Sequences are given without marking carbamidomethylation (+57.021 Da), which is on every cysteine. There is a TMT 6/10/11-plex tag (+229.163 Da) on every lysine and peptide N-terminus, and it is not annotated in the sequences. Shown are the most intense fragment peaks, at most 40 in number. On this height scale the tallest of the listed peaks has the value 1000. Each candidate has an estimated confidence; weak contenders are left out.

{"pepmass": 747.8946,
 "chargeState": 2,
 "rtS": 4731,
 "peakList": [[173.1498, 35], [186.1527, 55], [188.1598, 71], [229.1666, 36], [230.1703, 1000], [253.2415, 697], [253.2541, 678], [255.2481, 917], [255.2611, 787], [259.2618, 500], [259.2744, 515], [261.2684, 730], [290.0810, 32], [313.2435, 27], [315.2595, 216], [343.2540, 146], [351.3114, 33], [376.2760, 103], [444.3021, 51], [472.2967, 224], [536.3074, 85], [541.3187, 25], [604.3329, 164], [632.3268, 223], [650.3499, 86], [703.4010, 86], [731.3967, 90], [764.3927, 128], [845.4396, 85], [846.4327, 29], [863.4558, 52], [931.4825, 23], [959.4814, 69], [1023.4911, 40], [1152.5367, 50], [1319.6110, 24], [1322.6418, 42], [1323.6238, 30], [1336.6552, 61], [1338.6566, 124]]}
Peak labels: 230.1703 -> cleaved tag, 315.2595 -> a1, 343.2540 -> b1, 376.2760 -> y1, 444.3021 -> a2, 472.2967 -> b2, 536.3074 -> y2, 604.3329 -> a3, 632.3268 -> b3, 650.3499 -> y3, 703.4010 -> a4, 731.3967 -> b4, 764.3927 -> y4, 845.4396 -> b5, 846.4327 -> y5-NH3, 863.4558 -> y5, 931.4825 -> a6, 959.4814 -> b6, 1023.4911 -> y6, 1152.5367 -> y7
Possible peptides: {"IECVNNCK": "99%"}
Formula: C56[13C]8H109N15[15N]2O19S2; Precursor mass error: +0.7 ppm; Cleavages seen: 7 of 7; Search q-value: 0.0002; Source protein: Glucosidase 2 subunit beta (MGAL_10B008376, A0A8B6BHJ8); Position in protein: 119-126; Observed mass: 1493.775 Da; Residues the ladder does not order: none

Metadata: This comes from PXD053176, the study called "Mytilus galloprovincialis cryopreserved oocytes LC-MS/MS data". The sample was prepared from Mytilus galloprovincialis. Conditions of this sample: material: oocytes; multiplexed conditions: seawater control, DMSO 1.5 M, ethylene glycol 1.5 M, each cryoprotectant with flash freezing or monitored slow freezing; fraction: 5. Enzymatic digestion was performed using trypsin. Instrument used: LTQ Orbitrap Elite.